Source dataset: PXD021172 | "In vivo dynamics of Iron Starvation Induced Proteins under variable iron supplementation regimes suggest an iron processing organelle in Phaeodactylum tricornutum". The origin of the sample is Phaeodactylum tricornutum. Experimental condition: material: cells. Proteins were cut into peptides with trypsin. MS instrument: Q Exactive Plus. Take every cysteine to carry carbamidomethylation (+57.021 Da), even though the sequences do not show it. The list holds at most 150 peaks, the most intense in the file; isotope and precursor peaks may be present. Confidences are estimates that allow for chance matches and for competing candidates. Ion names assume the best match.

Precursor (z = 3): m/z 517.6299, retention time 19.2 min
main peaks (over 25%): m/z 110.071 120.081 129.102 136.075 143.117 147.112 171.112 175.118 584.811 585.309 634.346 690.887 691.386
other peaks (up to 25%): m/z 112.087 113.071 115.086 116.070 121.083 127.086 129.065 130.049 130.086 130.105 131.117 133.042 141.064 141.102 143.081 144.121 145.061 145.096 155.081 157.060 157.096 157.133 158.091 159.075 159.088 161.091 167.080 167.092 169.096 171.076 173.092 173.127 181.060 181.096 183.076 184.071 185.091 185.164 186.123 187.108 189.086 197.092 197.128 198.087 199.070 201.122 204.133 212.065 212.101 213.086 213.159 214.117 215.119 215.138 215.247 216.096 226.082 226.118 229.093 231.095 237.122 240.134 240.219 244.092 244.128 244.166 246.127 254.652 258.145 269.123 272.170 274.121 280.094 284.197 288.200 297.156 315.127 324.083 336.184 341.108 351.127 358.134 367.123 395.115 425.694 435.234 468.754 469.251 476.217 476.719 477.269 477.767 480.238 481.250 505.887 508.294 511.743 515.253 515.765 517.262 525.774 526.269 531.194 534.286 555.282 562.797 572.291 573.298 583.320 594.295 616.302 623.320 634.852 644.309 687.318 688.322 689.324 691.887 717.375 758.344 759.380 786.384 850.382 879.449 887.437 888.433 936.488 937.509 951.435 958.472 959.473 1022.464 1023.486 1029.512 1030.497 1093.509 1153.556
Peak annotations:
y1: 175.118
y8(2+): 477.269
y9(2+): 534.286
y10(2+): 584.811
y11(2+): 634.346
y12(2+): 690.887
b2: 171.112
b3: 284.197
y1-17: 158.091
y4-17(2+): 214.117
y8-17(2+): 468.754
y9-17(2+): 525.774
a2: 143.117
immonium R-17: 112.087
a2 iso1: 144.121
y8-17(2+) iso1: 469.251
y8(2+) iso1: 477.767
y10(2+) iso1: 585.309
y11(2+) iso1: 634.852
y12(2+) iso1: 691.386
y12(2+) iso2: 691.887
Best hit: AVLVTNPQQRPTAR - 0.90
PTMs: none
Theoretical neutral mass: 1549.8689 Da
Explained intensity: 34%
Bond coverage: 6 of 13
Observed mass: 1549.868 Da
Likely also present: VNNEAATYDHM[Oxidation]LR (3+, m/z 517.24): y2 288.200, y3 435.234, y4 572.291, y5 687.318, y6 850.382, y7 951.435, y8 1022.464, y9 1093.509